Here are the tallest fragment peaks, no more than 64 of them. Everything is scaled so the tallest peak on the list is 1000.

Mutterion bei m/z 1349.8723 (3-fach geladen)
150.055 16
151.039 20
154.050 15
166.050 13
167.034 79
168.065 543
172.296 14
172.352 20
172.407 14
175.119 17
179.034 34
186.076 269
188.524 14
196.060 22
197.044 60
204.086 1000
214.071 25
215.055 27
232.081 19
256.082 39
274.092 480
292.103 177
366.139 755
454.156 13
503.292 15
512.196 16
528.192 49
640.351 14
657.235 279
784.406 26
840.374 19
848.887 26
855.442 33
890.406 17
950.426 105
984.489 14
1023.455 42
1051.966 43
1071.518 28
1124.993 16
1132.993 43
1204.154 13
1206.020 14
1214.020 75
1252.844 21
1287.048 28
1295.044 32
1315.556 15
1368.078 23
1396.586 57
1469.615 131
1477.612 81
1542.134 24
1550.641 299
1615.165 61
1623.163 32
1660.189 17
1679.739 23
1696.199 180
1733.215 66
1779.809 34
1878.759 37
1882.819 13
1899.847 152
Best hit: GYYN(+2350.83)QSEGGSHTIQR
Reliability: 0.90
Next best: -
Molecular formula: C161H251N29O91
Calculated monoisotopic mass: 4046.5905 Da
Intensity explained: 71%
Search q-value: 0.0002
Precursor neutral mass: 4046.595 Da
Residues the ladder does not order: G1-Q5, G8-Q14
Marked peaks: 168.07 -> ox HexNAc-2H2O, 175.12 -> y1, 186.08 -> ox HexNAc-H2O, 204.09 -> ox HexNAc, 274.09 -> ox NeuAc-H2O, 292.10 -> ox NeuAc, 366.14 -> ox HexHexNAc, 512.20 -> ox HexHexNAcFuc, 528.19 -> ox Hex2HexNAc, 657.24 -> ox HexHexNAcNeuAc, 848.89 -> Y0++, 855.44 -> y8, 950.43 -> Y1++, 984.49 -> y9, 1023.46 -> Y1+Fuc++, 1051.97 -> Y2++, 1071.52 -> y10, 1124.99 -> Y2+Fuc++, 1132.99 -> Y3++, 1214.02 -> Y4++, 1295.04 -> Y5++, 1899.85 -> Y1

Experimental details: Digestion: trypsin. The fragments were produced by HCD.